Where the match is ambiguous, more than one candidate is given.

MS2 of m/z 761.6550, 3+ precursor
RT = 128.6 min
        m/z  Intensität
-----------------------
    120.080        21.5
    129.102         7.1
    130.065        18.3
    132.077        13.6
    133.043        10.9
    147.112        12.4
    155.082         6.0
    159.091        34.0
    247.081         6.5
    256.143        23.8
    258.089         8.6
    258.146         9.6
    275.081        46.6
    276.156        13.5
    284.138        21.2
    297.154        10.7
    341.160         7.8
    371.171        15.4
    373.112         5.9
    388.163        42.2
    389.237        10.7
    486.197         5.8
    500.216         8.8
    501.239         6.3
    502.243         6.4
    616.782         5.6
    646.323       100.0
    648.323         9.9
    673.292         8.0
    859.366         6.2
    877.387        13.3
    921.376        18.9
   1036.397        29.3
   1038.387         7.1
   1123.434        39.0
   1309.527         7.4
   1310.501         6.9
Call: NC[+57.0215]LLGDFGPWSDC[+57.0215]DPC[+57.0215]IEK
Estimated confidence: very strong, 99%
PTMs: carbamidomethylation on C2, carbamidomethylation on C13 and carbamidomethylation on C16
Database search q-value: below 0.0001
From protein: Complement component C6 (C6, P13671)
Residues: 81-99
Protein's organism: Homo sapiens
Specificity: one end was not made by the enzyme
Assigned peaks:
* 120.08 = F immonium
* 129.10 = y1-H2O
* 133.04 = C(cam) immonium
* 147.11 = y1
* 155.08 = int GP
* 159.09 = W immonium
* 247.08 = a2
* 256.14 = int PW-CO
* 258.09 = int PC[+57.0215]
* 258.15 = y2-H2O
* 275.08 = b2
* 276.16 = y2
* 284.14 = int PW
* 341.16 = int GPW
* 371.17 = int PWS
* 388.16 = b3
* 389.24 = y3
* 486.20 = int PWSD
* 500.22 = int PC[+57.0215]IE
* 646.32 = y5
* 673.29 = b6
* 859.37 = b8-H2O
* 877.39 = b8
* 921.38 = y7
* 1036.40 = y8
* 1123.43 = y9
* 1309.53 = y10

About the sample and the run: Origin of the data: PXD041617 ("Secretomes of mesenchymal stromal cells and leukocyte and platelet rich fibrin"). Taxon: Homo sapiens. The study compares the secreted proteome of human bone marrow mesenchymal stromal cells with that of leukocyte- and platelet-rich fibrin, an established growth-factor therapy, in the context of wound healing and regeneration. Conditioned media from three donors per group were analysed by label-free quantitative proteomics, with an additional pooled sample per group. Sample conditions: material: L-PRF conditioned medium; extract: conditioned medium, 3 kDa ultrafiltration. Protein cleavage by trypsin. MS2 spectra: HCD, acquired on LTQ Orbitrap Elite.